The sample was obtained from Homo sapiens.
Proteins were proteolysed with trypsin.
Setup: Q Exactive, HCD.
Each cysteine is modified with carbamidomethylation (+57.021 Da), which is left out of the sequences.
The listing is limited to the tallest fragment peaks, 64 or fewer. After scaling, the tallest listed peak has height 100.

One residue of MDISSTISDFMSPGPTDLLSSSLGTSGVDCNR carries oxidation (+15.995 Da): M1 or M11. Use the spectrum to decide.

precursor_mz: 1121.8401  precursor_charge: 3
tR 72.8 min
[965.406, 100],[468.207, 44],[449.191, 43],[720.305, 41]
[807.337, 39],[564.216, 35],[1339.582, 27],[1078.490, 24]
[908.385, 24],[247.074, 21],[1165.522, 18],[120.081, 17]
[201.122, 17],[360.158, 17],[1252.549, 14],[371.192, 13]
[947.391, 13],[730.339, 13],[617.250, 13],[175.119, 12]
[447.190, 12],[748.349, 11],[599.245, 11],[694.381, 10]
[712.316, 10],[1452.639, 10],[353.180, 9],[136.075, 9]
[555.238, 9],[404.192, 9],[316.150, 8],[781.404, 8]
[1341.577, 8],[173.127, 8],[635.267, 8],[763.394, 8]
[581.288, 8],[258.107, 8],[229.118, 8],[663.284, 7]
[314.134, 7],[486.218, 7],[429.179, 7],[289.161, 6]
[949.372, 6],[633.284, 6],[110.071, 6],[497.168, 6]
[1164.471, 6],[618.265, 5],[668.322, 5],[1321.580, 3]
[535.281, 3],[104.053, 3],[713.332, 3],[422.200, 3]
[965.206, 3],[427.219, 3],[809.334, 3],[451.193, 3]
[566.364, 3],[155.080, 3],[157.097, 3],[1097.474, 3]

Modification site M11, peptide MDISSTISDFM[Oxidation]SPGPTDLLSSSLGTSGVDCNR. Ion(s) b2 at 247.074, b3 at 360.158 and b4 at 447.190: match for M11, no match for M1.

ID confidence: confident
Ion assignments: 175.12 [y1] | 289.16 [y2] | 449.19 [y3] | 564.22 [y4] | 663.28 [y5] | 720.31 [y6] | 807.34 [y7] | 908.39 [y8] | 965.41 [y9] | 1078.49 [y10] | 1165.52 [y11] | 1252.55 [y12] | 1339.58 [y13] | 247.07 [b2] | 360.16 [b3] | 447.19 [b4] | 635.27 [b6] | 748.35 [b7] | 1097.47 [b10] | 947.39 [y9-H2O] | 618.27 [y12-NH3++] | 1321.58 [y13-H2O] | 429.18 [b4-H2O] | 617.25 [b6-H2O] | 730.34 [b7-H2O] | 155.08 [internal PG] | 157.10 [internal GV] | 173.13 [internal IS-CO] | 201.12 [internal IS] | 229.12 [internal DI] | 314.13 [internal PTD] | 316.15 [internal DIS] | 353.18 [internal PGPT] | 427.22 [internal PTDL] | 468.21 [internal PGPTD] | 497.17 [internal SDFM[Oxidation]] | 581.29 [internal PGPTDL] | 104.05 [imm. M] | 120.08 [imm. F]